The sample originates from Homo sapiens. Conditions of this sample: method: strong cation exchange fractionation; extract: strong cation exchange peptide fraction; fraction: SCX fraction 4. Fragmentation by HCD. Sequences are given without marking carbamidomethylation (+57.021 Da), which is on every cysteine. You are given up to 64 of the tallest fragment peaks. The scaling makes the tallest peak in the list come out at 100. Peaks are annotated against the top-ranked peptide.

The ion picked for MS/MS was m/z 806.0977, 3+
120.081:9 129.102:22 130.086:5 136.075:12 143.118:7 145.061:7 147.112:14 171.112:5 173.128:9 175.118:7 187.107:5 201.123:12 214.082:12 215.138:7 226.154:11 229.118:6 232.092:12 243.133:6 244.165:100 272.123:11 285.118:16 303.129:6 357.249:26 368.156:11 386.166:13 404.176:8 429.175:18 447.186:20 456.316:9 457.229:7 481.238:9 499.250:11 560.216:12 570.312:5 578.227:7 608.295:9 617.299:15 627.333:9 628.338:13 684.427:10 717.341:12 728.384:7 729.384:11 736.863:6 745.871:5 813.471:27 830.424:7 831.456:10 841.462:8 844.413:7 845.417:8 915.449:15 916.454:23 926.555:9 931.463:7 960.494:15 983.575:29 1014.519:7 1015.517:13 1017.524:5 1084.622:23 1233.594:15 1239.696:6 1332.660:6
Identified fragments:
ion	m/z
y1	147.112
y2	244.165
y3	357.249
y4	456.316
y6	684.427
y7	813.471
y8	926.555
y9	983.575
y10	1084.622
b2	145.061
b3	232.092
b4	303.129
b5	404.176
b9	831.456
b10	960.494
b11	1017.524
b13	1233.594
b13++	617.299
b14	1332.660
b16++	745.871
y1-H2O	129.102
y1-NH3	130.086
y2-H2O	226.154
b3-H2O	214.082
b4-H2O	285.118
b5-H2O	386.166
b6-H2O	499.250
b13-H2O++	608.295
b16-H2O++	736.863
int. GI-CO	143.118
int. GI	171.112
int. LS-CO	173.128
int. LS	201.123
int. TL	215.138
int. VE	229.118
int. IE	243.133
int. EEVV	457.229
Match: SGSATLSKVEGTDVTGIEEVVIPK
Posterior probability: 99%
Modifications: none | Precursor mass error: -1.3 ppm | Explained intensity: 65% | Backbone bonds with an ion: 17 of 23 | Protein match: Small ribosomal subunit protein mS39 (PTCD3, Q96EY7) | Protein positions: 38-61 | Species: Homo sapiens | Order taken from the database: S1-G2, L6-V9, T12-D13, E19-V20